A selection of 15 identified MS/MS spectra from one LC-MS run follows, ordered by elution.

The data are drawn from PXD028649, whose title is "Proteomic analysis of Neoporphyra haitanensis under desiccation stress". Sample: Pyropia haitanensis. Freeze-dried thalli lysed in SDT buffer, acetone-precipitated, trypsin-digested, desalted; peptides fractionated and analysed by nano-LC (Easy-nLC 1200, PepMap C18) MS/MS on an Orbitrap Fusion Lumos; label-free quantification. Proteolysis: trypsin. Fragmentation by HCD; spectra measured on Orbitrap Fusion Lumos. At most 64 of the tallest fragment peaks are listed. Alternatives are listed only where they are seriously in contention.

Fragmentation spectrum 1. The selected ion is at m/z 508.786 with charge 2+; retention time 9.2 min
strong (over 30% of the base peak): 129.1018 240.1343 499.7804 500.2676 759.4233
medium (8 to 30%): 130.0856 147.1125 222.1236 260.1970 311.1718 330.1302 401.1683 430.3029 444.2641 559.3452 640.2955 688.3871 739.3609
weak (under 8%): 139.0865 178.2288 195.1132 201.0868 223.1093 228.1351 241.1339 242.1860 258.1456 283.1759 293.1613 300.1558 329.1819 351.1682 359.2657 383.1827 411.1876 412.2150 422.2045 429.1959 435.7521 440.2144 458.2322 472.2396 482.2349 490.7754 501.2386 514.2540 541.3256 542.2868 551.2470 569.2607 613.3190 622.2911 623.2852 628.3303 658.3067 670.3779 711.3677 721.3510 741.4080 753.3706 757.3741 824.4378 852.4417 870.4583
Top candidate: EKAEEAVLK
Estimated probability: 0.99
Competing matches: none
Bond coverage: 8 of 8 | Precursor neutral mass: 1015.557 Da | Order taken from the database: none
Explained peaks: 759.4233 y7, 129.1018 y1-H2O, 499.7804 precursor-H2O++, 240.1343 b2-H2O, 500.2676 precursor-NH3++, 260.1970 y2, 147.1125 y1, 688.3871 y6, 444.2641 y8++, 559.3452 y5, 401.1683 int(AEEA), 130.0856 y1-NH3, 739.3609 b7-H2O, 311.1718 b3-H2O, 430.3029 y4, 640.2955 b6-H2O, 330.1302 int(AEE), 329.1819 b3, 359.2657 y3, 440.2144 b4-H2O, 201.0868 int(AE), 757.3741 b7, 435.7521 y8-NH3++, 741.4080 y7-H2O, 242.1860 y2-H2O, 852.4417 b8-H2O, 569.2607 b5-H2O, 429.1959 int(EEAV), 670.3779 y6-H2O, 658.3067 b6, 300.1558 int(EAV), 258.1456 b2, 870.4583 b8

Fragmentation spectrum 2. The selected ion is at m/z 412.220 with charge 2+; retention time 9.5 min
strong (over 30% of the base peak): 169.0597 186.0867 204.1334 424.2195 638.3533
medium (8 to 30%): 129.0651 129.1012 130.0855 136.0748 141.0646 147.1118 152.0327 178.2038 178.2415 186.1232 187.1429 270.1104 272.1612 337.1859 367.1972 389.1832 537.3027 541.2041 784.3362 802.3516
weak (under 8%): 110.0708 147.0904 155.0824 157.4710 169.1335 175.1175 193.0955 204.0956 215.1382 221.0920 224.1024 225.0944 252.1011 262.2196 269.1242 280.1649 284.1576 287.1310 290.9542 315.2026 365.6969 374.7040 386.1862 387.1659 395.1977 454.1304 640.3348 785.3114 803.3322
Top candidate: GQTLGYGK
Estimated probability: 0.99
Competing matches: none
Bond coverage: 6 of 7 | Precursor neutral mass: 822.425 Da | Order taken from the database: G1-Q2
Explained peaks: 424.2195 y4, 204.1334 y2, 169.0597 b2-NH3, 638.3533 y6, 186.0867 b2, 537.3027 y5, 367.1972 y3, 129.1012 y1-H2O, 147.1118 y1, 187.1429 int(TL-CO), 272.1612 int(TLG), 136.0748 immonium Y, 186.1232 y2-H2O, 130.0855 y1-NH3, 270.1104 b3-NH3, 269.1242 b3-H2O, 215.1382 int(TL), 193.0955 int(GY-CO), 287.1310 b3, 374.7040 y7-H2O++, 221.0920 int(GY)

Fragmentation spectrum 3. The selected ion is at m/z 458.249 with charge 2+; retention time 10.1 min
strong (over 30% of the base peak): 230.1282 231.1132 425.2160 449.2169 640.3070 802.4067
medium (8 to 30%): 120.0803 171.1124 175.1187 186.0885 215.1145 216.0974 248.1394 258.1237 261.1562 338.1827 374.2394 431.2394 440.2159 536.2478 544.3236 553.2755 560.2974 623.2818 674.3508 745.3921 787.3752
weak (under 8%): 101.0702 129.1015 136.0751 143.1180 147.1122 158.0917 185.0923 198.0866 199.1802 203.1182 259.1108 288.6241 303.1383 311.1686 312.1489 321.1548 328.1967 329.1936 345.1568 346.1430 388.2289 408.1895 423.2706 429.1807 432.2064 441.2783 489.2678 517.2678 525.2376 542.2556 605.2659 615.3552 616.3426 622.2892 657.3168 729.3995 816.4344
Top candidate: LGANADLNK
Estimated probability: 0.99
Competing matches: none
Bond coverage: 8 of 8 | Precursor neutral mass: 914.483 Da | Order taken from the database: none
Explained peaks: 802.4067 y8, 171.1124 b2, 338.1827 b4-H2O, 261.1562 y2, 674.3508 y6, 745.3921 y7, 374.2394 y3, 560.2974 y5, 542.2556 b6, 129.1015 y1-H2O, 489.2678 y4, 147.1122 y1, 143.1180 a2, 657.3168 y6-NH3, 525.2376 b6-NH3

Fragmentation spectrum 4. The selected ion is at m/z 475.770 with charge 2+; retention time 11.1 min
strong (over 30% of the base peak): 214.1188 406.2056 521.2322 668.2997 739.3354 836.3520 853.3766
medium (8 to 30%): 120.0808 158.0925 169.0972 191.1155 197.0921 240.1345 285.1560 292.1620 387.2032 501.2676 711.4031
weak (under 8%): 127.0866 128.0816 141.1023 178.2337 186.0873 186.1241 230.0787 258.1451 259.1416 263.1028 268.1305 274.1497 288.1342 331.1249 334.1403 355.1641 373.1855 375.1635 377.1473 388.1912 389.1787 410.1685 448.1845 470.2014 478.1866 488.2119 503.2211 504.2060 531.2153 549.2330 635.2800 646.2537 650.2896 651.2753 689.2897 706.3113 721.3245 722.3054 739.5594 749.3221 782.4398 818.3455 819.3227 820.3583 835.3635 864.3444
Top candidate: APAPLPEQK
Estimated probability: 0.85
Competing matches: none
Bond coverage: 3 of 8 | Precursor neutral mass: 949.525 Da | Order taken from the database: A1-P2, P4-L5, P6-K9
Explained peaks: 169.0972 b2, 240.1345 b3, 501.2676 y4, 711.4031 y6, 141.1023 a2, 782.4398 y7, 258.1451 y2-NH3

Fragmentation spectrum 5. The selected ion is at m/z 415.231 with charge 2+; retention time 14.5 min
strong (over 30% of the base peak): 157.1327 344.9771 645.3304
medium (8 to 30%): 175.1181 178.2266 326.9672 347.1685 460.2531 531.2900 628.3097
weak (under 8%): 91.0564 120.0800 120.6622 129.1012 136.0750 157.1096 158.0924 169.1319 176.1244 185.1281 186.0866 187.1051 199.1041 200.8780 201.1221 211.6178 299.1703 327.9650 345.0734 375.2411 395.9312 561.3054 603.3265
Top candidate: ALNALGDR
Estimated probability: 0.98
Competing matches: none
Bond coverage: 5 of 7 | Precursor neutral mass: 828.447 Da | Order taken from the database: A1-L2, G6-D7
Explained peaks: 645.3304 y6, 157.1327 a2, 175.1181 y1, 531.2900 y5, 460.2531 y4, 347.1685 y3, 628.3097 y6-NH3, 185.1281 b2, 299.1703 b3, 158.0924 y1-NH3, 186.0866 int(NA), 157.1096 y1-H2O

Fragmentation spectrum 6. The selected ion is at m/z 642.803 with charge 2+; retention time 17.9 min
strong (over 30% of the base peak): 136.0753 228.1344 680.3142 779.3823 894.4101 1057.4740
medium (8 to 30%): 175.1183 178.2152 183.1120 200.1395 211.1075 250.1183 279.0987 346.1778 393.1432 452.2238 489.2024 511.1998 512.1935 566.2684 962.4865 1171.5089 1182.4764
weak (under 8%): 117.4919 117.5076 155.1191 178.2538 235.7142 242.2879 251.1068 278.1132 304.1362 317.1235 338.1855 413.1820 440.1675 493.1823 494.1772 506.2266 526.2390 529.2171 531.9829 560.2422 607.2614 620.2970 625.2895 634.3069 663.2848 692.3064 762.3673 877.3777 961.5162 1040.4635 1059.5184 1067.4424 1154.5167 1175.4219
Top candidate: LNYDVNNNYR
Estimated probability: 0.99
Competing matches: none
Bond coverage: 9 of 9 | Precursor neutral mass: 1283.591 Da | Order taken from the database: none
Explained peaks: 1057.4740 y8, 894.4101 y7, 779.3823 y6, 680.3142 y5, 228.1344 b2, 136.0753 immonium Y, 1171.5089 y9, 211.1075 b2-NH3, 566.2684 y4, 489.2024 b4-NH3, 250.1183 int(NY-CO), 175.1183 y1, 200.1395 a2, 452.2238 y3, 279.0987 int(YD), 393.1432 int(NYD), 877.3777 y7-NH3, 278.1132 int(NY), 762.3673 y6-NH3, 663.2848 y5-NH3, 506.2266 b4, 338.1855 y2, 1040.4635 y8-NH3

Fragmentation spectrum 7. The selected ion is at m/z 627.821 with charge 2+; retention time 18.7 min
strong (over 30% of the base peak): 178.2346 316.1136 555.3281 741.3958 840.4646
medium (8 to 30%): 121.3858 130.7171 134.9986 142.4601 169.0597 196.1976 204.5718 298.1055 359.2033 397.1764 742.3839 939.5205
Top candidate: EGEVVDAPVPSR
Estimated probability: 0.90
Competing matches: none
Bond coverage: 5 of 11 | Precursor neutral mass: 1253.627 Da | Order taken from the database: E1-E3, D6-A7, P8-V9, P10-R12
Explained peaks: 741.3958 y7, 840.4646 y8, 555.3281 y5, 316.1136 b3, 939.5205 y9, 298.1055 b3-H2O, 397.1764 b4-H2O, 359.2033 y3, 169.0597 b2-H2O

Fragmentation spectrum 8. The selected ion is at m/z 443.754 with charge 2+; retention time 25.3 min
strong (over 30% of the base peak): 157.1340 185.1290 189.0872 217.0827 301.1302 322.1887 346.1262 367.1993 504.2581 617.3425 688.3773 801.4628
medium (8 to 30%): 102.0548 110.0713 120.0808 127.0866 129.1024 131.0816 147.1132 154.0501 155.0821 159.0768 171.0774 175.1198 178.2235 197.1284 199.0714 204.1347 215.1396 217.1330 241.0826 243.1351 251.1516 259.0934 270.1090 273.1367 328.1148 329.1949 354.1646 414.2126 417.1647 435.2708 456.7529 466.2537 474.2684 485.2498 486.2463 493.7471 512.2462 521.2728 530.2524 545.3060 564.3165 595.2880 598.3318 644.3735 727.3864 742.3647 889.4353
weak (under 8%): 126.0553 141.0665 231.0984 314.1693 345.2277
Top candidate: ELVAELGR
Estimated probability: 0.90
Competing matches: none
Bond coverage: 5 of 7 | Precursor neutral mass: 885.493 Da | Order taken from the database: E1-L2, L6-G7
Explained peaks: 545.3060 y5, 215.1396 a2, 644.3735 y6, 102.0548 a1, 243.1351 b2, 474.2684 y4, 175.1198 y1, 345.2277 y3
Likely also present: LASEELAIHYGK [z=3] - 147.1132 y1, 185.1290 b2, 204.1347 y2, 367.1993 y3, 504.2581 y4, 617.3425 y5, 688.3773 y6, 801.4628 y7

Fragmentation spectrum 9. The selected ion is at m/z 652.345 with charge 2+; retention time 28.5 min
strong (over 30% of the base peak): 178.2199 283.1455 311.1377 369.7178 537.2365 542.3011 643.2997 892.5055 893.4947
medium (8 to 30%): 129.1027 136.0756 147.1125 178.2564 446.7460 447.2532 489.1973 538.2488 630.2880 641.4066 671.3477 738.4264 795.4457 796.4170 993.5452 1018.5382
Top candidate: FYTPGPVGPAAAR
Estimated probability: 0.90
Competing matches: none
Bond coverage: 5 of 12 | Precursor neutral mass: 1302.675 Da | Order taken from the database: F1-Y2, P6-V7, G8-R13
Explained peaks: 892.5055 y10, 542.3011 y6, 283.1455 a2, 311.1377 b2, 369.7178 y8++, 738.4264 y8, 795.4457 y9, 136.0756 immonium Y, 993.5452 y11, 446.7460 y10++

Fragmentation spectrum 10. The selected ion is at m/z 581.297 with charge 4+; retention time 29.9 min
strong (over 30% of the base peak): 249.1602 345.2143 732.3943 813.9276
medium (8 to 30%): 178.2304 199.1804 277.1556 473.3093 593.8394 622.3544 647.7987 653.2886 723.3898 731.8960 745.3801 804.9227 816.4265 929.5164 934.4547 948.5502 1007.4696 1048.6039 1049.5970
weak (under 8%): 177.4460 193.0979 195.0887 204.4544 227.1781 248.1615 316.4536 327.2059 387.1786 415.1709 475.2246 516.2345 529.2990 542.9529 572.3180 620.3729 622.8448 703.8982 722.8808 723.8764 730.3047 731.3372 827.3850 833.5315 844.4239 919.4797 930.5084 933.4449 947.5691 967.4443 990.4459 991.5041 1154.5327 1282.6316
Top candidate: HHNTYVTNVNNVLAGENGGALK
Estimated probability: 0.90
Competing matches: none
Bond coverage: 7 of 21 | Precursor neutral mass: 2321.159 Da | Order taken from the database: H1-N3, T4-Y5, V6-N8, V9-N11, G15-K22
Explained peaks: 816.4265 y9, 745.3801 y8, 929.5164 y10, 647.7987 b11++, 653.2886 b5, 967.4443 b8, 475.2246 b8-H2O++, 195.0887 b3++

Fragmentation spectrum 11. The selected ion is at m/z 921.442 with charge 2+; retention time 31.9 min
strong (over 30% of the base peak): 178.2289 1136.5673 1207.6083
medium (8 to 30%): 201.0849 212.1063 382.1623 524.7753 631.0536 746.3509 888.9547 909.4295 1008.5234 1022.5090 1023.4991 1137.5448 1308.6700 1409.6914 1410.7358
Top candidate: AEMTTTAGAVYLTENGGR
Estimated probability: 0.90
Competing matches: none
Bond coverage: 7 of 17 | Precursor neutral mass: 1840.869 Da | Order taken from the database: A1-E2, M3-T4, G8-A9, Y11-R18
Explained peaks: 1136.5673 y11, 1207.6083 y12, 909.4295 y8, 1308.6700 y13, 1409.6914 y14, 1008.5234 y9, 201.0849 b2

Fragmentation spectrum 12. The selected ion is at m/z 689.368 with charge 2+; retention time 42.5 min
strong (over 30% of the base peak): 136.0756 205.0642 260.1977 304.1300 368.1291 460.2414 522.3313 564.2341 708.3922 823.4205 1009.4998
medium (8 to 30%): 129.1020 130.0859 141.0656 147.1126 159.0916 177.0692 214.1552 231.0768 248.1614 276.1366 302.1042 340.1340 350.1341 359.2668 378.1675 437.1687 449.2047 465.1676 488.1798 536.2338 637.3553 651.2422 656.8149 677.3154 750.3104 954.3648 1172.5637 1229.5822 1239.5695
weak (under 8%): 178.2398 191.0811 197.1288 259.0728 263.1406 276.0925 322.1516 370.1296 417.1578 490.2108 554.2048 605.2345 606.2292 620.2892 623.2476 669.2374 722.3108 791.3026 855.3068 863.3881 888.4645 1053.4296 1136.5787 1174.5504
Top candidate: QITFSEVIPDTK
Estimated probability: 0.90
Competing matches: none
Bond coverage: 5 of 11 | Precursor neutral mass: 1376.721 Da | Order taken from the database: Q1-I2, T3-F4, S5-I8, P9-D10
Explained peaks: 460.2414 y4, 147.1126 y1, 130.0859 y1-NH3, 129.1020 y1-H2O, 214.1552 a2, 248.1614 y2, 888.4645 y8, 1136.5787 y10
Likely also present: M(+15.99)GYWDADYVIK [z=2] - 205.0642 b2, 260.1977 y2, 359.2668 y3, 368.1291 b3, 522.3313 y4, 554.2048 b4, 637.3553 y5, 669.2374 b5, 708.3922 y6, 823.4205 y7, 1009.4998 y8, 1172.5637 y9, 1229.5822 y10

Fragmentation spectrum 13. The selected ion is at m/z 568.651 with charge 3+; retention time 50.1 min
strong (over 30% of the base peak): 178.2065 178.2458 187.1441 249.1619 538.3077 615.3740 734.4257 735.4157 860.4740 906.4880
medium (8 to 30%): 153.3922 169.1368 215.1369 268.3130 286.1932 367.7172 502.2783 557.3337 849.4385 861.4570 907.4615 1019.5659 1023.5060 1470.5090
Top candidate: TLASAIQIGDPVSIYR
Estimated probability: 0.90
Competing matches: none
Bond coverage: 7 of 15 | Precursor neutral mass: 1702.931 Da | Order taken from the database: T1-L2, A3-I6, P11-V12, S13-R16
Explained peaks: 734.4257 y6, 906.4880 y8, 187.1441 a2, 538.3077 y4, 1019.5659 y9, 557.3337 b6, 849.4385 y7, 367.7172 y6++, 215.1369 b2

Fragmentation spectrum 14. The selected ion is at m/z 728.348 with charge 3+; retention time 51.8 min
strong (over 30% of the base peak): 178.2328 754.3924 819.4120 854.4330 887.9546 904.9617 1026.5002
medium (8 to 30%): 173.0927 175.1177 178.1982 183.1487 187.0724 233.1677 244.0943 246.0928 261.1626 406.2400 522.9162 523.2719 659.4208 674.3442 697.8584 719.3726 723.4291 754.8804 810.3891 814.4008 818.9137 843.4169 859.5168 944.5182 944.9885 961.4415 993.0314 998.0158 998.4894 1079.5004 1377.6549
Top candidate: MGGETAELMSQALAFEADRR
Estimated probability: 0.90
Competing matches: none
Bond coverage: 7 of 19 | Precursor neutral mass: 2182.022 Da | Order taken from the database: L8-R19
Explained peaks: 1026.5002 y19++, 904.9617 y16++, 819.4120 y14++ M+1, 854.4330 y15++, 754.3924 y13++, 818.9137 y14++, 175.1177 y1, 1377.6549 y12-NH3, 246.0928 b3, 244.0943 int(GGE)

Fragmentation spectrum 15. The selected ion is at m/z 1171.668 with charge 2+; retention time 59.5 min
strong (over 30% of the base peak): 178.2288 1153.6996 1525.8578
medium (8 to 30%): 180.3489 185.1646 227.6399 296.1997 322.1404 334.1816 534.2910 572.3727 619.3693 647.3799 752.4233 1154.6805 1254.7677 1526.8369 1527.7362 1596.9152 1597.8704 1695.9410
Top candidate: LVTYGIVAGDVTPIEEIGLVGVK
Estimated probability: 0.90
Competing matches: none
Bond coverage: 6 of 22 | Precursor neutral mass: 2341.321 Da | Order taken from the database: L1-G5, G9-T12, P13-I17, G18-K23
Explained peaks: 1525.8578 y15, 1153.6996 y11, 1596.9152 y16, 1695.9410 y17, 572.3727 y6, 534.2910 b5, 647.3799 b6, 322.1404 int(TYG), 619.3693 y12-NH3++, 185.1646 a2, 296.1997 b3-H2O